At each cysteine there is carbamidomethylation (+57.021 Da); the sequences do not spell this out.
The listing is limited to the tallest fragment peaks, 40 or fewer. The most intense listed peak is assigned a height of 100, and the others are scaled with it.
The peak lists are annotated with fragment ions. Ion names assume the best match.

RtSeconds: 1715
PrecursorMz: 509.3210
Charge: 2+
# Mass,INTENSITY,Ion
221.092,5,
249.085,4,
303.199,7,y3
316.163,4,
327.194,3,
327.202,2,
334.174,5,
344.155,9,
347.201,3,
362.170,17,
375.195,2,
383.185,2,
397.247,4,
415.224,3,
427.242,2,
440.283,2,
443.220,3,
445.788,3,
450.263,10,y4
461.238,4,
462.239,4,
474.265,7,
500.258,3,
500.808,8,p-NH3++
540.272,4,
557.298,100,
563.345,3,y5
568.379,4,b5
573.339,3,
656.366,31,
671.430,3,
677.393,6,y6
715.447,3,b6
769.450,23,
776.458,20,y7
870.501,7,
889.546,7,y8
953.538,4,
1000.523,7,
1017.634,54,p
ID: KIVNLFVGK
Match confidence: 99%
Elemental formula: C49H84N12O11; Theoretical neutral mass: 1016.6383 Da; Precursor mass error: -10.6 ppm; Explained intensity: 31%; Bonds covered: 6 of 8; Neutral mass: 1016.627 Da
Apparently also in the isolation window: M(ox)TLVPLGDR (2+), giving b3 362.170, b4 461.238, y5 557.298, y6 656.366, y7 769.450, y8 870.501

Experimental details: Protease used: trypsin.